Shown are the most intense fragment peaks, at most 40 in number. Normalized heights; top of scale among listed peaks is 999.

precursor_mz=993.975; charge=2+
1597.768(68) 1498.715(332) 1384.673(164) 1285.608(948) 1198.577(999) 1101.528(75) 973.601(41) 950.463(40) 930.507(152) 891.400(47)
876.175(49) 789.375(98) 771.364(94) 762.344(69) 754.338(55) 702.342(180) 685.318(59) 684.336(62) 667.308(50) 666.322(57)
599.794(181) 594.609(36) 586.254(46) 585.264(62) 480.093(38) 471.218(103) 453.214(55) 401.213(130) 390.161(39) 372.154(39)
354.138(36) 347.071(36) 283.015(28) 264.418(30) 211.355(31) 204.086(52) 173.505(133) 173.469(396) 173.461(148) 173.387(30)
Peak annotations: 401.21 [y3] | 762.34 [y6] | 891.40 [y7] | 1101.53 [y9] | 1198.58 [y10] | 599.79 [y10++] | 1285.61 [y11] | 1384.67 [y12] | 1498.72 [y13] | 1597.77 [y14] | 950.46 [y18++] | 390.16 [b5] | 702.34 [b8] | 789.38 [b9] | 372.15 [b5-H2O] | 471.22 [b6-H2O] | 585.26 [b7-H2O] | 586.25 [b7-NH3] | 684.34 [b8-H2O] | 685.32 [b8-NH3] | 771.36 [b9-H2O]
Sequences that fit:
1. SGGSTVNVSPPLETC[Carboxymethyl]VPER (99%)
PTMs: carboxymethylation on C15
Monoisotopic mass: 1985.9364 Da
Share of listed intensity explained: 72%
Neutral mass: 1985.935 Da
Residues the ladder does not order: G2-T5, P11-L12, T14-V16, P17-R19

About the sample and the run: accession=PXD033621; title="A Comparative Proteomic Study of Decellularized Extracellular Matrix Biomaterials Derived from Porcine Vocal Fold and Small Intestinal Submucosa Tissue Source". The biological material was derived from Sus scrofa. Experimental condition: material: vocal fold; treatment: native (not decellularized). Enzyme used for proteolysis: trypsin. Spectra from Orbitrap Fusion.